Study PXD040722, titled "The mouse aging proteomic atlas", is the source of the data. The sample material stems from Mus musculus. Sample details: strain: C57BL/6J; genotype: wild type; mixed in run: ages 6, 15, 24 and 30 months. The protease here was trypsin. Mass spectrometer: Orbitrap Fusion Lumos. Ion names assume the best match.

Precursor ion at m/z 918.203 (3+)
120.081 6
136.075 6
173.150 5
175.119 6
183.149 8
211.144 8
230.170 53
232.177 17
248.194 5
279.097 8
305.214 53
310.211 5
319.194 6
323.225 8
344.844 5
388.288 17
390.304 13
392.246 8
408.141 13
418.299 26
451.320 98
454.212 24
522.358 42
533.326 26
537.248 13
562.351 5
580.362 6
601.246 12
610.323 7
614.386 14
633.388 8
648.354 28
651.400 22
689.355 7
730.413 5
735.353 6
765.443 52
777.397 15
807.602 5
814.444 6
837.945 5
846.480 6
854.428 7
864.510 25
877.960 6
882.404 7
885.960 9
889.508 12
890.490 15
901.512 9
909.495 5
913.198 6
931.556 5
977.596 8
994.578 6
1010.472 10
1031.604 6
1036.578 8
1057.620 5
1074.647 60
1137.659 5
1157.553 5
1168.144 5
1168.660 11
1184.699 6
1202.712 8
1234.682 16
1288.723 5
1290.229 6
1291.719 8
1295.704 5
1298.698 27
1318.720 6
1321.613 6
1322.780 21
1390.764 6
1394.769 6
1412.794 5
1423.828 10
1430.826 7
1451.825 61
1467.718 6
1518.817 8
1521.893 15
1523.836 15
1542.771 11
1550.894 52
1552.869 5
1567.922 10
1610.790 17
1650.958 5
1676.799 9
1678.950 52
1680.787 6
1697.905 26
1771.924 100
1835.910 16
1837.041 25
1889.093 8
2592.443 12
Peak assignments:
- 451.320: y(1)
- 522.358: y(2)
- 651.400: y(3)
- 765.443: y(4)
- 864.510: y(5)
- 977.596: y(6)
- 1074.647: y(7)
- 1202.712: y(8)
- 1430.826: y(10)
- 1168.144: y(15)++
- 418.299: b(1)
- 533.326: b(2)
- 648.354: b(3)
- 777.397: b(4)
- 1322.780: b(6)
- 1451.825: b(7)
- 1550.894: b(8)
- 1678.950: b(9)
- 1889.093: b(11)
- 994.578: b(12)++
- 633.388: y(3)-H2O
- 1057.620: y(7)-NH3
- 1184.699: y(8)-H2O
- 390.304: a(1)
- 1423.828: a(7)
- 1650.958: a(9)
- 183.149: int(PL-CO)
- 211.144: int(PL)
- 310.211: int(PLV)
- 562.351: int(K(tmtpro)E)
- 305.214: cleaved tag
Peptide matches:
#1 (tmtpro)-IDDELK(tmtpro)EVQPLVNEAK(tmtpro) (confident)
Modified residues: a TMTpro tag on the N-terminus, a TMTpro tag on K6 and a TMTpro tag on K16
Calculated mass: 2751.5840 Da
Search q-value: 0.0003
Protein: Cytoplasmic dynein 2 heavy chain 1 (Dync2h1, Q45VK7)
Protein positions: 2973-2988
Neutral mass: 2751.587 Da